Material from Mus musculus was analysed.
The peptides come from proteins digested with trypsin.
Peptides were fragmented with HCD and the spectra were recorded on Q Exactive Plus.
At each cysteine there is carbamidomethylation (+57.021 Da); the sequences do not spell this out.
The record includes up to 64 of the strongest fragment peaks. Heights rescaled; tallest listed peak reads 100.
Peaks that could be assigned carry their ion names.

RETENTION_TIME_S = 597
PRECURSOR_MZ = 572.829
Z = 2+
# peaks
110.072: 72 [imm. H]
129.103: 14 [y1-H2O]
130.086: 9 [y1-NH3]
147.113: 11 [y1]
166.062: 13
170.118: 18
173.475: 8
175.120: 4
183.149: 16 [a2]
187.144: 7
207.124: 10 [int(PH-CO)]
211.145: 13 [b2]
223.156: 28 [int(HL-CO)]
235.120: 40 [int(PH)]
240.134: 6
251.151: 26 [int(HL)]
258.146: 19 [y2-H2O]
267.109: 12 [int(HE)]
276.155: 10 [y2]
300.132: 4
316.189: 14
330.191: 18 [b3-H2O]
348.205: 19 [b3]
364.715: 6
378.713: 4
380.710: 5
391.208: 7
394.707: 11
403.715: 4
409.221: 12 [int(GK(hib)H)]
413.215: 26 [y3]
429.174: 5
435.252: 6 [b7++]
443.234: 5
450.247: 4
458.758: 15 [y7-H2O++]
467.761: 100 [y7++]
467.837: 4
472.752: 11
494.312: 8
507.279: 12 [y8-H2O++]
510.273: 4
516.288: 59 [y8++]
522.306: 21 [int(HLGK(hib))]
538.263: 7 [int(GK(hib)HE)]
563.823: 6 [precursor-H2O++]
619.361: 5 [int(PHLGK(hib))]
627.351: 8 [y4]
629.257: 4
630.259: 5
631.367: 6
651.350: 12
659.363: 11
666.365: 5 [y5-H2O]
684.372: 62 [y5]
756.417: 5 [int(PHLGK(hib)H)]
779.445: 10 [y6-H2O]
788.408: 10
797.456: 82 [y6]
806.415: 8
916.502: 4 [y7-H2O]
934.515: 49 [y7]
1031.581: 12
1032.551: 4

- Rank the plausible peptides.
  LPHLGK(hib)HEK, 90%

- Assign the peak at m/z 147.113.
  The ion y1 accounts for m/z 147.113: the last residue (K), charge 1+.

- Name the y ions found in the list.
  y1, y2, y3, y4, y5, y6, y7 and y8.

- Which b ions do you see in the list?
  b2, b3 and b7.